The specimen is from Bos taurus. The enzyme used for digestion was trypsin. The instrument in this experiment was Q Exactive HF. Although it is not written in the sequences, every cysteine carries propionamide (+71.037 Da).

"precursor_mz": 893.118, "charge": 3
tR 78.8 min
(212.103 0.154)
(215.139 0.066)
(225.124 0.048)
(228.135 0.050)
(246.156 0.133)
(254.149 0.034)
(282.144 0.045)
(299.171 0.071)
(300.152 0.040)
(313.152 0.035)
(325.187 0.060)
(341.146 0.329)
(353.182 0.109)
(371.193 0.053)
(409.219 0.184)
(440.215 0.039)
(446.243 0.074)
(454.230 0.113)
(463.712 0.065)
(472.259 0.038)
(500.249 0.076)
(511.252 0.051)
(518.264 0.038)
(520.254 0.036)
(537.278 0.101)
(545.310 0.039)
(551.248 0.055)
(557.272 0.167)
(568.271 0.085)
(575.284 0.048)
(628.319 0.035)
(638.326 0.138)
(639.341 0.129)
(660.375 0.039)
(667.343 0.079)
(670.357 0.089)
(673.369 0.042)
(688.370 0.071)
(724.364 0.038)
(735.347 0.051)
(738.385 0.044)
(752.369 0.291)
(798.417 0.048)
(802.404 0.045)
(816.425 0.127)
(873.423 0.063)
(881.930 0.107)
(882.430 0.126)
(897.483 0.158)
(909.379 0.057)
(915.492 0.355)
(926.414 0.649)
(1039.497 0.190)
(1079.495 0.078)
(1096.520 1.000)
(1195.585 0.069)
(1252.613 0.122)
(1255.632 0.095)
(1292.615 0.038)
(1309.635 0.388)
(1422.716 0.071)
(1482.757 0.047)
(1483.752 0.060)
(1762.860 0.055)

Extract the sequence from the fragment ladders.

Precursor: m/z 893.118; charge: 3+; neutral mass: 2676.332 Da.

y-ion ladder, read starting at the C-terminus, from H2O plus a proton (19.018):
y2 246.156: +227.138 = possibly A + R, or L/I + N, or Q + V
y3 409.219: +163.063 = Y
y4 537.278: +128.059 = Q
y5 638.326: +101.048 = T
y6 752.369: +114.043 = N
y7 926.414: +174.045 = C(+71.04)
y8 1039.497: +113.083 = L/I
y9 1096.520: +57.023 = G
y10 1195.585: +99.065 = V
y11 1252.613: +57.028 = G
y12 1309.635: +57.022 = G
y13 1422.716: +113.081 = L/I
y ion 1762.860: +340.144 = an unassigned stretch
Interval from the last y ion to the full peptide (MH+): 914.48 = an unassigned stretch

b series, N-terminal residue first, counted from a proton (1.007):
b ion 300.152: +299.145 = possibly L/I + W
b ion 371.193: +71.041 = A
b ion 518.264: +147.071 = F
b ion 575.284: +57.020 = G
b ion 688.370: +113.086 = L/I
b ion 816.425: +128.055 = Q
b ion 915.492: +99.067 = V
b ion 1255.632: +340.140 = an unassigned stretch
b ion 1482.757: +227.125 = possibly A + R, or L/I + N, or Q + V

So far the sequence reads <299.145>AFGLQV<340.140>LGGVGLCNTQY<227.138>, with masses in place of the unread parts. L is written for L/I.

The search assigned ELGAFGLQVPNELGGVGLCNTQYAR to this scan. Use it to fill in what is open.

299.145: ELG, 299.148 by calculation
340.140: PNE, 340.138 by calculation
227.138: AR, 227.138 by calculation
Its calculated mass is 2676.333 Da, and the precursor gives 2676.332.

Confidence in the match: 0.99
Interpreted peaks: {"1096.520": "y(9)+", "926.414": "y(7)+", "1309.635": "y(12)+", "915.492": "b(9)+", "341.146": "internal PNE", "752.369": "y(6)+", "1039.497": "y(8)+", "409.219": "y(3)+", "557.272": "b(6)-H2O+", "897.483": "b(9)-H2O+", "212.103": "internal PN", "638.326": "y(5)+", "246.156": "y(2)+", "816.425": "b(8)+", "882.430": "y(16)++ M+1", "1252.613": "y(11)+", "454.230": "internal PNEL", "353.182": "b(4)-H2O+", "881.930": "y(16)++", "537.278": "y(4)+", "1255.632": "b(12)+", "670.357": "b(7)-H2O+", "568.271": "internal PNELGG", "1079.495": "y(9)-NH3+", "500.249": "b(5)-H2O+", "446.243": "internal FGLQ", "1422.716": "y(13)+", "688.370": "b(7)+", "299.171": "internal GLQ", "1195.585": "y(10)+", "215.139": "a(2)+", "463.712": "y(7)++", "873.423": "y(16)-NH3++", "1483.752": "b(15)+ M+1", "325.187": "internal QVP", "1762.860": "y(16)+", "371.193": "b(4)+", "735.347": "y(6)-NH3+", "511.252": "y(8)-H2O++", "228.135": "internal QV", "575.284": "b(6)+", "798.417": "b(8)-H2O+", "225.124": "b(2)-H2O+", "1482.757": "b(15)+", "282.144": "b(3)-H2O+", "300.152": "b(3)+", "440.215": "internal VPNE", "660.375": "a(7)+", "1292.615": "y(12)-NH3+", "518.264": "b(5)+", "520.254": "y(8)++"}